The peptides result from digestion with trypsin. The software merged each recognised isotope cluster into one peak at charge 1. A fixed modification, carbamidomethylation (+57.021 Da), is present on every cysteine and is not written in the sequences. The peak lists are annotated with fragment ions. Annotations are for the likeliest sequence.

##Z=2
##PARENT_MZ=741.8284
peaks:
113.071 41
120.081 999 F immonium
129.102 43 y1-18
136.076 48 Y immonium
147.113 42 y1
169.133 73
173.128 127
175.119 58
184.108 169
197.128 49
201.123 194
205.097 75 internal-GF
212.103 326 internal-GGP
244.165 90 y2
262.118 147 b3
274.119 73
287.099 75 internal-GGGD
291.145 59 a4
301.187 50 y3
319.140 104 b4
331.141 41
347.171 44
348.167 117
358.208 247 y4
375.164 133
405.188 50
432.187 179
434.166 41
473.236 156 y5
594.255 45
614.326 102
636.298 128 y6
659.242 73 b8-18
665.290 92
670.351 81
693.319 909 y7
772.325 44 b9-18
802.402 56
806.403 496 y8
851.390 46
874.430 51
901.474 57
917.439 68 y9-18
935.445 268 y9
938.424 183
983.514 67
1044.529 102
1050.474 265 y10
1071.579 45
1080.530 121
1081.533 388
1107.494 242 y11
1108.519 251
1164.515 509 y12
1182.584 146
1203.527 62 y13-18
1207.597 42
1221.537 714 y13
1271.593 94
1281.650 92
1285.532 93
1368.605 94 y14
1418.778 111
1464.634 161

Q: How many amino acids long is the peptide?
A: The peptide has 16 residues.

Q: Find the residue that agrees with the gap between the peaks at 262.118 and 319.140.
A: Peak-to-peak difference 57.022; matches glycine (G), residue mass 57.021.

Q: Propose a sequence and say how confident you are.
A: GGFGGGDELGYDGGPK [99%]

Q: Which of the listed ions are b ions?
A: b3 and b4.